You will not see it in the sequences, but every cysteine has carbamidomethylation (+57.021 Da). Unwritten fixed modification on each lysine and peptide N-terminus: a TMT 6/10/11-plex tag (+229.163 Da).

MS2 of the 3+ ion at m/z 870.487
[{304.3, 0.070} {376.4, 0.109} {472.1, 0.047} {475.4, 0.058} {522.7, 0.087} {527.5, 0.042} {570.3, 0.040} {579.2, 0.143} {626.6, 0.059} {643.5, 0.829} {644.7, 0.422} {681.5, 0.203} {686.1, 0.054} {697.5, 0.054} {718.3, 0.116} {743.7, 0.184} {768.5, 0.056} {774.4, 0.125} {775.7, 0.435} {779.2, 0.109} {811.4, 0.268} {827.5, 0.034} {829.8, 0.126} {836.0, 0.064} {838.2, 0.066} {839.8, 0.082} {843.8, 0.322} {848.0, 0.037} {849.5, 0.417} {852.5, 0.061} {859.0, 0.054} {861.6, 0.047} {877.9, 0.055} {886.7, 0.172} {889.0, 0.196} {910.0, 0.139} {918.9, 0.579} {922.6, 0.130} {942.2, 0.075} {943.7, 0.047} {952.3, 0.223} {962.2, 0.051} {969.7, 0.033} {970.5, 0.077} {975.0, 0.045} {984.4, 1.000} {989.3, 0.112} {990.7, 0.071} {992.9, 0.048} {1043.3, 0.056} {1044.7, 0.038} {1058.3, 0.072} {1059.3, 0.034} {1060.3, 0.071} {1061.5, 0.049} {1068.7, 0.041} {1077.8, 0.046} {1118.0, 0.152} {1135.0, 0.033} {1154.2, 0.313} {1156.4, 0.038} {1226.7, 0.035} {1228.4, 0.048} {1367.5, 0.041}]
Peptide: KGQAVTLM[Oxidation]MDATNMPAVK (low, 50%) or KGQAVTLMM[Oxidation]DATNMPAVK (low, 45%)
Taxon: Homo sapiens
Assignments for the leading candidate:
m/z 376.4: y1
m/z 472.1: b5^2
m/z 475.4: y2
m/z 522.7: b6^2
m/z 579.2: b7^2
m/z 643.5: y4
m/z 644.7: b2
m/z 718.3: b9^2
m/z 774.4: y5
m/z 775.7: b10^2
m/z 811.4: b11^2
m/z 843.8: b4
m/z 861.6: b12^2
m/z 910.0: b13-H2O^2 or b13-NH3^2
m/z 918.9: b13^2
m/z 984.4: b14^2
m/z 1118.0: b17^2

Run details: Species sampled: Homo sapiens. Experimental condition: run type: fraction series; material: hiPSC-derived pancreatic endocrine cells and adult pancreatic islets (mixed in TMT pool); extract: basic pH reversed-phase peptide fraction. Digestion protease: trypsin. Peptides were fragmented with CID and the spectra were recorded on Orbitrap Fusion. Low-resolution MS/MS; allow 0.5 m/z on fragment masses.